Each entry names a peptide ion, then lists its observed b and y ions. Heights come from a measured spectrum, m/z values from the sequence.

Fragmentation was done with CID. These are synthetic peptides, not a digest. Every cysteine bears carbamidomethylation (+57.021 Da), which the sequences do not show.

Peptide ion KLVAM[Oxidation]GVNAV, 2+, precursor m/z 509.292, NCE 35
* (450.7522,100) = b9++
* (900.4971,21) = b9
* (715.4171,17) = b7
* (341.2547,13) = b3
* (829.4600,12) = b8
* (677.3287,12) = y7
* (412.2918,9) = b4
* (459.2562,9) = y5
* (559.3272,8) = b5
* (415.2336,8) = b8++
* (303.1663,7) = y3
* (606.2916,4) = y6
* (189.1234,4) = y2
* (242.1863,2) = b2
* (776.3971,2) = y8
* (616.3487,1) = b6
* (402.2347,1) = y4
* (358.2122,1) = b7++
* (889.4811,1) = y9
* (280.1673,1) = b5++
* (308.6780,1) = b6++

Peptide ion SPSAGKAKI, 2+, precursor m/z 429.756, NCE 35
* (364.2085,100) = b8++
* (386.2398,92) = y8++
* (337.7134,85) = y7++
* (674.4196,75) = y7
* (516.3504,56) = y5
* (587.3875,37) = y6
* (185.0921,37) = b2
* (727.4097,25) = b8
* (599.3148,17) = b7
* (343.1612,16) = b4
* (272.1241,14) = b3
* (528.2776,12) = b6
* (331.2340,11) = y3
* (260.1969,10) = y2
* (400.1827,8) = b5
* (132.1019,5) = y1
* (300.1610,3) = b7++
* (459.3289,3) = y4
* (258.6788,3) = y5++
* (771.4723,2) = y8
* (230.1681,1) = y4++

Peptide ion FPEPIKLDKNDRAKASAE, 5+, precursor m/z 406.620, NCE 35
* (471.2238,100) = b4
* (552.6407,12) = y15+++
* (374.1711,5) = b3
* (481.2385,5) = y9++
* (377.1667,4) = y4
* (363.8597,2) = y10+++
* (482.5951,2) = y13+++
* (148.0604,2) = y1
* (534.8080,2) = b9++
* (439.8968,2) = y12+++
* (470.7606,2) = b8++
* (576.2988,1) = y6
* (366.7036,1) = y7++
* (575.3212,1) = b15+++
* (545.2860,1) = y10++
* (424.2170,1) = y8++
* (245.1284,1) = b2
* (485.2648,1) = b12+++
* (356.8745,1) = b9+++
* (520.2898,1) = y14+++
* (584.3079,1) = b5
* (595.6549,1) = y16+++
* (659.3415,1) = y12++
* (602.7994,1) = y11++
* (321.1614,1) = y9+++
* (551.6422,1) = b14+++
* (723.3890,1) = y13++
* (591.8295,1) = b10++
* (712.4028,1) = b6
* (604.3318,1) = b16+++
* (219.0975,1) = y2
* (413.2471,1) = b7++
* (732.3999,1) = y7
* (940.5139,1) = b8
* (283.1471,1) = y8+++
* (628.0058,1) = y17+++
* (628.0109,1) = b17+++
* (825.4869,1) = b7
* (826.9596,1) = b14++
* (828.4574,1) = y15++
* (762.9121,1) = b13++
* (306.1296,1) = y3
* (941.5051,1) = y17++
* (941.5127,1) = b17++
* (288.6530,1) = y6++

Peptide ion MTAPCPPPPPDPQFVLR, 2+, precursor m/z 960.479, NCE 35
* (680.3746,100) = y12++
* (808.9163,52) = y14++
* (1359.7419,46) = y12
* (759.4512,34) = y6
* (844.4349,19) = y15++
* (1262.6892,17) = y11
* (1161.5067,16) = b11
* (1165.6365,15) = y10
* (583.3218,15) = y10++
* (1068.5836,9) = y9
* (561.2159,6) = b5
* (631.8482,5) = y11++
* (852.3743,4) = b8
* (755.3215,4) = b7
* (760.3900,3) = y13++
* (534.7955,3) = y9++
* (1745.8390,3) = b16
* (1519.7726,2) = y13
* (658.2687,2) = b6
* (971.5309,2) = y8
* (401.1853,2) = b4
* (486.2691,1) = y8++
* (874.4781,1) = y7
* (1616.8253,1) = y14
* (1386.6180,1) = b13
* (662.3984,1) = y5
* (949.4270,1) = b9
* (1533.6865,1) = b14
* (387.2714,1) = y3
* (1046.4797,1) = b10
* (288.2030,1) = y2
* (1258.5594,1) = b12

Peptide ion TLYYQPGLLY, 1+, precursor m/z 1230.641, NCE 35
* (1049.5667,100) = b9
* (562.3235,96) = y5
* (936.4825,45) = b8
* (690.3821,9) = y6
* (1016.5088,6) = y8
* (669.3243,6) = b5
* (853.4454,6) = y7
* (823.3985,2) = b7
* (766.3770,1) = b6
* (541.2657,1) = b4
* (378.2024,1) = b3
* (465.2708,1) = y4
* (408.2493,1) = y3
* (1129.5928,1) = y9

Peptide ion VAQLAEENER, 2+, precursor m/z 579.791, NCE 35
* (747.3268,100) = y6
* (676.2897,82) = y5
* (494.7383,67) = y8++
* (860.4108,58) = y7
* (483.2926,42) = b5
* (299.1714,34) = b3
* (547.2471,33) = y4
* (412.2554,32) = b4
* (418.2045,19) = y3
* (612.3351,14) = b6
* (530.2569,13) = y9++
* (741.3777,11) = b7
* (988.4694,9) = y8
* (984.4633,6) = b9
* (304.1616,5) = y2
* (855.4207,4) = b8
* (374.1670,3) = y6++
* (171.1128,3) = b2
* (1059.5065,2) = y9
* (175.1190,2) = y1
* (430.7090,1) = y7++
* (338.6485,1) = y5++

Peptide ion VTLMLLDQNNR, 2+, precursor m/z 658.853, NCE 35
* (646.2903,100) = y5
* (759.3744,98) = y6
* (558.3320,56) = b5
* (558.7952,56) = y9++
* (872.4584,56) = y7
* (531.2634,31) = y4
* (1003.4990,26) = y8
* (403.2048,25) = y3
* (671.4160,21) = b6
* (786.4430,18) = b7
* (914.5016,14) = b8
* (445.2479,11) = b4
* (1116.5830,9) = y9
* (289.1619,7) = y2
* (1028.5444,7) = b9
* (314.2074,6) = b3
* (1142.5874,5) = b10
* (609.3190,5) = y10++
* (502.2531,4) = y8++
* (436.7329,3) = y7++
* (201.1234,1) = b2
* (1217.6307,1) = y10
* (380.1908,1) = y6++

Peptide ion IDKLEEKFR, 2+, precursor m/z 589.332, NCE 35
* (475.2769,100) = y7++
* (579.3250,22) = y4
* (532.7904,22) = y8++
* (450.2823,13) = y3
* (470.2973,11) = b4
* (322.1874,6) = y2
* (175.1190,4) = y1
* (357.2133,3) = b3
* (599.3399,3) = b5
* (411.2294,2) = y6++
* (229.1183,1) = b2
* (428.7424,1) = b7++
* (502.2766,1) = b8++
* (290.1661,1) = y4++

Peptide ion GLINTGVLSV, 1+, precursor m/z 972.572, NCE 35
* (855.4935,100) = b9
* (768.4614,87) = b8
* (655.3774,57) = b7
* (689.3828,31) = y7
* (575.3399,21) = y6
* (802.4669,16) = y8
* (499.2875,7) = b5
* (556.3090,4) = b6
* (398.2398,2) = b4
* (474.2922,2) = y5
* (318.2024,1) = y3
* (284.1969,1) = b3
* (417.2708,1) = y4
* (915.5510,1) = y9

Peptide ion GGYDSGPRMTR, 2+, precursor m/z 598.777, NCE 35
* (402.7109,100) = y7++
* (1022.4360,6) = b10
* (407.2071,4) = y3
* (541.7560,4) = y9++
* (460.2244,4) = y8++
* (359.1949,3) = y6++
* (790.3478,3) = b8
* (921.3883,2) = b9
* (330.6841,2) = y5++
* (175.1190,2) = y1
* (276.1666,1) = y2
* (537.1940,1) = b6
* (480.1725,1) = b5
* (563.3082,1) = y4
* (278.1135,1) = b3
* (511.7216,1) = b10++
* (660.3610,1) = y5
* (717.3824,1) = y6
* (919.4414,1) = y8
* (804.4145,1) = y7
* (634.2467,1) = b7
* (395.6776,1) = b8++
* (1082.5048,1) = y9

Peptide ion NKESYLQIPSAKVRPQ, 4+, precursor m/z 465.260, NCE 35
* (562.3328,100) = y10++
* (498.3035,30) = y9++
* (368.1872,22) = b6++
* (622.2831,22) = b5
* (412.9189,21) = y11+++
* (441.7614,16) = y8++
* (618.8748,12) = y11++
* (432.2165,11) = b7++
* (375.2242,7) = y10+++
* (571.3212,6) = b15+++
* (499.2987,4) = y4
* (735.3672,4) = b6
* (488.7585,2) = b8++
* (453.9138,2) = b12+++
* (459.2198,2) = b4
* (311.6452,1) = b5++
* (581.9966,1) = y15+++
* (332.5381,1) = y9+++
* (294.8434,1) = y8+++
* (243.1452,1) = b2
* (863.4258,1) = b7
* (147.0764,1) = y1
* (393.2350,1) = y7++
* (244.1292,1) = y2
* (372.1878,1) = b3
* (616.3195,1) = b11++
* (580.8010,1) = b10++
* (700.4064,1) = y12++
* (882.5156,1) = y8
* (250.1530,1) = y4++
* (698.4308,1) = y6
* (537.2849,1) = b9++
* (230.1135,1) = b4++
* (808.4437,1) = y14++
* (314.2005,1) = y5++
* (785.4628,1) = y7
* (349.7190,1) = y6++
* (262.4925,1) = y7+++
* (976.5098,1) = b8

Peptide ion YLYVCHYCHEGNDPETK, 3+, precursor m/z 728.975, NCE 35
* (856.3350,100) = b13++
* (954.8856,82) = y15++
* (474.2558,41) = y4
* (873.3539,24) = y14++
* (969.3827,23) = b15++
* (823.8198,19) = y13++
* (713.2894,14) = b10++
* (675.2750,11) = y11++
* (1011.4277,8) = y16++
* (760.3472,6) = y7
* (277.1547,5) = b2
* (248.1605,5) = y2
* (440.2180,4) = b3
* (648.7681,4) = b9++
* (743.8044,4) = y12++
* (699.3171,3) = b5
* (889.3898,3) = y8
* (1159.4700,3) = b8
* (1019.9066,2) = b16++
* (741.8001,2) = b11++
* (539.2864,2) = b4
* (836.3760,2) = b6
* (593.7433,2) = y10++
* (999.4393,2) = b7
* (798.8215,2) = b12++
* (1026.4487,1) = y9
* (513.7280,1) = y9++
* (589.2828,1) = y5
* (1186.4794,1) = y10
* (1296.5288,1) = b9
* (500.2233,1) = b7++
* (1349.5426,1) = y11
* (377.2031,1) = y3
* (904.8614,1) = b14++
* (445.1985,1) = y8++
* (580.2386,1) = b8++
* (295.1450,1) = y5++
* (1711.6628,1) = b13
* (352.1665,1) = y6++
* (418.6916,1) = b6++
* (1486.6016,1) = y12
* (1425.5714,1) = b10
* (1646.6322,1) = y13
* (1482.5929,1) = b11

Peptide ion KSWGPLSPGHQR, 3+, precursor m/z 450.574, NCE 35
* (611.3098,100) = y11++
* (297.6590,97) = y5++
* (594.3107,55) = y5
* (567.7938,25) = y10++
* (756.4039,24) = b7
* (341.1750,24) = y6++
* (474.7541,20) = y9++
* (497.2579,16) = y4
* (669.3719,16) = b6
* (378.7056,12) = b7++
* (681.3427,12) = y6
* (440.2365,10) = y3
* (220.6219,9) = y3++
* (303.1775,8) = y2
* (459.2350,6) = b4
* (524.2722,5) = b10++
* (402.2136,4) = b3
* (556.2878,4) = b5
* (249.1326,3) = y4++
* (335.1896,3) = b6++
* (216.1343,3) = b2
* (175.1190,3) = y1
* (948.5010,2) = y9
* (278.6476,2) = b5++
* (427.2320,2) = b8++
* (588.3015,2) = b11++
* (910.4781,1) = b9
* (397.7170,1) = y7++
* (891.4796,1) = y8
* (794.4268,1) = y7
* (446.2434,1) = y8++
* (1047.5370,1) = b10
* (152.0924,1) = y2++
* (230.1212,1) = b4++